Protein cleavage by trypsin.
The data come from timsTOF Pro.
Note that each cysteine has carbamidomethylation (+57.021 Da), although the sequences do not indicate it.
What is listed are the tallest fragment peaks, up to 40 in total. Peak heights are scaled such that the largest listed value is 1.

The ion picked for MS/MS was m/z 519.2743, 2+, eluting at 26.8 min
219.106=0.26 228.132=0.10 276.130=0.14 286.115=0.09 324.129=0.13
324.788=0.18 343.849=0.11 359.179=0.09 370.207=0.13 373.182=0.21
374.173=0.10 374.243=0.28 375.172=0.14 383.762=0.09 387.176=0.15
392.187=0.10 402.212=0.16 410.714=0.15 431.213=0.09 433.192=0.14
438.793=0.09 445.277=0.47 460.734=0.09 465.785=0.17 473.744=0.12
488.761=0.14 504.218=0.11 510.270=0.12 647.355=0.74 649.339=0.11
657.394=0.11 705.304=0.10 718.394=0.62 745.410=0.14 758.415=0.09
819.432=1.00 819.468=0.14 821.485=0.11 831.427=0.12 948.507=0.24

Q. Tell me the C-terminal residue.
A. Lysine, K.

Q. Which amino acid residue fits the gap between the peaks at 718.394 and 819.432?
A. The residue mass of threonine (T) is 101.048, which matches the gap of 101.038.

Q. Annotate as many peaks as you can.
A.
  374.243 y4
  445.277 y5
  647.355 y7
  718.394 y8
  819.432 y9
  948.507 y10-18
  373.182 b4-18
  510.270 precursor-18^2
  375.172 internal TAMA

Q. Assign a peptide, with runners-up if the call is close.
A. AFTAMAAGVAK (prob. 99%)

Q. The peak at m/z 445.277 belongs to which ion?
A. m/z: 445.277 | Ion: y5 | Description: the last 5 residues (AGVAK), charge 1+

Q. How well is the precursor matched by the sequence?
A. By calculation the m/z is 519.2761, which means an error of -3.4 ppm.

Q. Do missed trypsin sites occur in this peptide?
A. It has none.

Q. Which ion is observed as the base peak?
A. m/z 819.432 is identified as y9, representing the last 9 residues (TAMAAGVAK), charge 1+.